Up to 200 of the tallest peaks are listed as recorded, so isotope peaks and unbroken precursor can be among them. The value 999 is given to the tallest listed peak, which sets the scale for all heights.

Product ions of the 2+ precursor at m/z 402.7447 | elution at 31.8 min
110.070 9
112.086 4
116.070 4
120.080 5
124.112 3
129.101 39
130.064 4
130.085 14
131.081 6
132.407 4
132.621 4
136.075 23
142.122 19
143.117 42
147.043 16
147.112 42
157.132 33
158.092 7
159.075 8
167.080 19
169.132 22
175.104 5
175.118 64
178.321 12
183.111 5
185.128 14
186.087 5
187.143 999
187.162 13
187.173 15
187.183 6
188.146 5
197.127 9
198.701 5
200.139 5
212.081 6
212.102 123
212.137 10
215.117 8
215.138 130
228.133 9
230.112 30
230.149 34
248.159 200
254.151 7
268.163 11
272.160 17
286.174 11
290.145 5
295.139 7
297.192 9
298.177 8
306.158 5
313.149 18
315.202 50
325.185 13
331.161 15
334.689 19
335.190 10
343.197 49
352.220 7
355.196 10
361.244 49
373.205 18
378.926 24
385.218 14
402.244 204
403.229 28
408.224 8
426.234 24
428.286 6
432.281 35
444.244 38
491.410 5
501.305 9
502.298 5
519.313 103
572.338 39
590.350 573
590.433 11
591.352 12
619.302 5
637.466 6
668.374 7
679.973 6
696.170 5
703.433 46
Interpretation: TLASAITK
Match confidence: secure, 99%
Chemical formula: C35H65N9O12 | Calculated mass: 803.4753 Da | Cleavages seen: 7 of 7
Interpreted peaks:
m/z 187.143: a2+
m/z 590.350: y6+
m/z 248.159: y2+
m/z 215.138: b2+
m/z 212.102: ASA-H2O internal
m/z 519.313: y5+
m/z 343.197: LASA internal
m/z 361.244: y3+
m/z 703.433: y7+
m/z 147.112: y1+
m/z 572.338: y6-H2O+
m/z 129.101: y1-H2O+
m/z 444.244: b5+
m/z 432.281: y4+
m/z 230.149: y2-H2O+
m/z 157.132: LA-CO internal
m/z 230.112: ASA internal
m/z 426.234: b5-H2O+
m/z 373.205: b4+
m/z 272.160: LAS internal
m/z 130.085: y1-NH3+
m/z 185.128: LA internal
m/z 591.352: y6+ iso1
m/z 286.174: b3+
m/z 268.163: b3-H2O+
m/z 355.196: b4-H2O+
m/z 501.305: y5-H2O+
m/z 197.127: b2-H2O+
m/z 159.075: AS internal
m/z 254.151: LAS-H2O internal
m/z 352.220: y7++
m/z 131.081: AS-CO internal

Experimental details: The study covers Yarrowia lipolytica and Rhodotorula toruloides. Sample details: strain: IFO0880; material: cells; method: label-free data-dependent acquisition, Orbitrap Fusion Lumos. The proteins were cleaved with trypsin. The data were collected using HCD fragmentation.